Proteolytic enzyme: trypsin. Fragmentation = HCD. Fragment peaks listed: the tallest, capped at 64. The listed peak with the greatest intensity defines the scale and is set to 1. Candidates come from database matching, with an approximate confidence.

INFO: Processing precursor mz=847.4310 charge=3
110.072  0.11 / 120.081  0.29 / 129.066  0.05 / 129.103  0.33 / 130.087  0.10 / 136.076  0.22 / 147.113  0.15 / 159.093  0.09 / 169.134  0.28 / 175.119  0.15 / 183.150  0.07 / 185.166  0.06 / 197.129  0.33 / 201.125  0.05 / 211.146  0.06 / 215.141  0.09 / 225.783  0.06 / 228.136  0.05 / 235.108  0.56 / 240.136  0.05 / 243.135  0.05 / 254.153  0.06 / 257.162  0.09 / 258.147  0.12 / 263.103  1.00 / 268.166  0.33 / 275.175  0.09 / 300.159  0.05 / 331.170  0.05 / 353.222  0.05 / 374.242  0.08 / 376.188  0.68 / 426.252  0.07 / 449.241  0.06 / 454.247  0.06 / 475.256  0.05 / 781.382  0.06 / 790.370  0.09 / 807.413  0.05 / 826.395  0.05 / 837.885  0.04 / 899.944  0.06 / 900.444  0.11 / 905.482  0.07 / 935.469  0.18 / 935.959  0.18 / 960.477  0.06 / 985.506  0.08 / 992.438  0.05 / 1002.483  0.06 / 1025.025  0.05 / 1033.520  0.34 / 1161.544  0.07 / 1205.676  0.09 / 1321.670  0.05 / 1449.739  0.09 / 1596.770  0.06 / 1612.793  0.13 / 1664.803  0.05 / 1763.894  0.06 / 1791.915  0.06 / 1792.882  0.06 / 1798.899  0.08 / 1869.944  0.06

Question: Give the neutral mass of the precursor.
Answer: 2539.271 Da. Working: subtract the proton mass 1.00728 from the m/z, then multiply by 3.

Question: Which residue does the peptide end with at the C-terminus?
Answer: Lysine, written K.

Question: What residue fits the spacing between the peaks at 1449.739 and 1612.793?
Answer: The two peaks differ by 163.054; this matches tyrosine (Y), residue mass 163.063.

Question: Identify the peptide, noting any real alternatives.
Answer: DFLVPVAWYEDGSRPGYTIVQK
Confidence: 99%

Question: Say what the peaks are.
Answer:
120.081 imm. F
129.103 y1-H2O
130.087 y1-NH3
136.076 imm. Y
147.113 y1
159.093 imm. W
169.134 int. VP-CO
197.129 int. VP
215.141 int. TI
228.136 int. VQ
235.108 a2
257.162 y2-H2O
258.147 y2-NH3
263.103 b2
268.166 int. PVA
275.175 y2
374.242 y3
376.188 b3
454.247 int. PVAW
475.256 b4
899.944 y15 2+
900.444 y15 2+ iso1
935.469 y16 2+
1025.025 y18-NH3 2+
1033.520 y18 2+
1205.676 y11
1449.739 y13
1612.793 y14
1798.899 y15
1869.944 y16

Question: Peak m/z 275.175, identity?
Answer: The ion observed at m/z 275.175 is y2. It represents the last 2 residues (QK), charge 1+.

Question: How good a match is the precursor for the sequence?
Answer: m/z calculated: 847.4322. Resulting error: -1.4 ppm.